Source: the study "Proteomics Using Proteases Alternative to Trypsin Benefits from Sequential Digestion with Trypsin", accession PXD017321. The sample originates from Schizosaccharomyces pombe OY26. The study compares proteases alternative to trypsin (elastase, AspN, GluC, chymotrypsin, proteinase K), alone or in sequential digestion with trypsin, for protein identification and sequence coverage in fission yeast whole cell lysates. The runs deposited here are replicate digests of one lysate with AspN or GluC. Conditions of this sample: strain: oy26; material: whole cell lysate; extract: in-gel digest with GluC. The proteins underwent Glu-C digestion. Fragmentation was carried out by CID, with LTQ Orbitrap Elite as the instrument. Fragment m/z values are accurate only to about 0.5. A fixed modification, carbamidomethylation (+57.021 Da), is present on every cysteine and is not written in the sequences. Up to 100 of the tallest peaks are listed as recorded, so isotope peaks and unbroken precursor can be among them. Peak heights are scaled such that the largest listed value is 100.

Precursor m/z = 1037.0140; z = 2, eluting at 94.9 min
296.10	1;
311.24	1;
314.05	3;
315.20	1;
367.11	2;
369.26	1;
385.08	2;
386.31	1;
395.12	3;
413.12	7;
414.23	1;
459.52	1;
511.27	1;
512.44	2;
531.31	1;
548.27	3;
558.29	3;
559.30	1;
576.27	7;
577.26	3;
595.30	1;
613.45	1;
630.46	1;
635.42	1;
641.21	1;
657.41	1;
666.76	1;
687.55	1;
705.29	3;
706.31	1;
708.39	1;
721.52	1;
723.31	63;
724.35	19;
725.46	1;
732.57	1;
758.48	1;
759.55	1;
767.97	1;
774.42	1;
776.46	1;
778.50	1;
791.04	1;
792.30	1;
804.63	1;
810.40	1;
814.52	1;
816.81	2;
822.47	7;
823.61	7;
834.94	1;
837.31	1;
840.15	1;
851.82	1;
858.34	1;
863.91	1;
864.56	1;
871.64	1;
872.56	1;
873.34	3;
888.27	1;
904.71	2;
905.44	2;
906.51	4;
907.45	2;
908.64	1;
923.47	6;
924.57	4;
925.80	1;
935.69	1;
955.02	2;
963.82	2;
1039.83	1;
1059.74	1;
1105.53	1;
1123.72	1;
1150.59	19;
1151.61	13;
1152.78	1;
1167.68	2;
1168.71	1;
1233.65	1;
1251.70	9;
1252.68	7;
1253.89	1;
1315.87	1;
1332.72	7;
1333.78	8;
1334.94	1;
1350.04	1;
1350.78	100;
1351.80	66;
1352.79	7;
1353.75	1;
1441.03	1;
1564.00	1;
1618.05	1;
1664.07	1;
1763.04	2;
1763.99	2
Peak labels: 723.31 y6, 822.47 y7, 923.47 y8, 906.51 b8, 1150.59 b10, 1251.70 b11, 1350.78 b12, 1763.04 b16, 705.29 y6-H2O, 1332.72 b12-H2O, 1333.78 b12-NH3, 706.31 y6-H2O isotope, 724.35 y6 isotope, 907.45 b8 isotope, 924.57 y8 isotope, 1151.61 b10 isotope, 1252.68 b11 isotope, 1334.94 b12-NH3 isotope, 1351.80 b12 isotope, 1763.99 b16 isotope
Likeliest peptide: KVASQYTQMITVPDTVYE 90%
Mods: none | Elemental formula: C92H145N21O31S | Calculated mass: 2072.0136 Da | Explained intensity: 74% | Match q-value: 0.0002 | Protein match: Vigilin 1 (vgl1, O59810) | Taxon: Schizosaccharomyces pombe | Neutral mass: 2072.013 Da